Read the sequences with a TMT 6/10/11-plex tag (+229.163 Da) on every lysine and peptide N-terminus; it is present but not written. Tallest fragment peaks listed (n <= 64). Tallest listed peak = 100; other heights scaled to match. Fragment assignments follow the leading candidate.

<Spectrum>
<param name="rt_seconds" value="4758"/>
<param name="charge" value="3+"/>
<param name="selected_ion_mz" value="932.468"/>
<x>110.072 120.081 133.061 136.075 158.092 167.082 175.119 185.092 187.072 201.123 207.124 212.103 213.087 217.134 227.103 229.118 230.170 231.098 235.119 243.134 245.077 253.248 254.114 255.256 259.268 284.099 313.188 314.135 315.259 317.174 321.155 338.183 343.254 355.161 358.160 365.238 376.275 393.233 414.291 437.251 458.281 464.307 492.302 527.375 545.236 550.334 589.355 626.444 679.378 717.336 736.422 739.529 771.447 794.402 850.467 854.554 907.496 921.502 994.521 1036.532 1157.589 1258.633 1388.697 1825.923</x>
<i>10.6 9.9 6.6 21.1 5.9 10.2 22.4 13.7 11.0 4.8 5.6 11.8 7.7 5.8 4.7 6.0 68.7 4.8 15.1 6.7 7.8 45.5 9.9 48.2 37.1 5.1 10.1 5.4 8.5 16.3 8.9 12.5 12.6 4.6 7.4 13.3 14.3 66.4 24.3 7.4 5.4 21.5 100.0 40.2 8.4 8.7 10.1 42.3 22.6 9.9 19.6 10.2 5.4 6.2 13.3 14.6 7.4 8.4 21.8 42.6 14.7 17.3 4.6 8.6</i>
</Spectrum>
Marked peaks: 175.119 = y1 +R, 338.183 = y2 +Y, 437.251 = y3 +V, 550.334 = y4 +I, 679.378 = y5 +E, 794.402 = y6 +D, 907.496 = y7 +L, 994.521 = y8 +S, 1157.589 = y9 +Y, 1258.633 = y10 +T, 393.233 = b1 +Y, 492.302 = b2 +V, 589.355 = b3 +P, 736.422 = b4 +F, 850.467 = b5 +N, 921.502 = b6 +A, 1036.532 = b7 +D, 158.092 = y1-NH3, 321.155 = y2-NH3, 365.238 = a1, 464.307 = a2, 167.082 = PS-H2O internal, 185.092 = PS internal, 187.072 = AD internal, 201.123 = SL internal, 213.087 = DP internal, 229.118 = LD internal, 231.098 = TE internal, 243.134 = EI internal, 245.077 = DE internal, 358.160 = LDE internal, 545.236 = PFNAD internal, 120.081 = imm F, 136.075 = imm Y, 230.170 = whole tag
Best hit: YVPFNADPSSTETYSLDEIVYR [90%]
PTMs: only the fixed ones
Molecular formula: C124[13C]4H188N27[15N]O42
Calculated mass: 2794.3540 Da
Intensity explained: 59%
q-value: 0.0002
Observed mass: 2794.382 Da
Order taken from the database: P8-E12

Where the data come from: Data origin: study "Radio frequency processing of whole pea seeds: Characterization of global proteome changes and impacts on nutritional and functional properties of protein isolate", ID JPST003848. The biological source of the sample is Lathyrus oleraceus subsp. oleraceus. The sample: material: seed protein isolate. Enzymatic digestion was performed using trypsin. These spectra were measured on Q Exactive.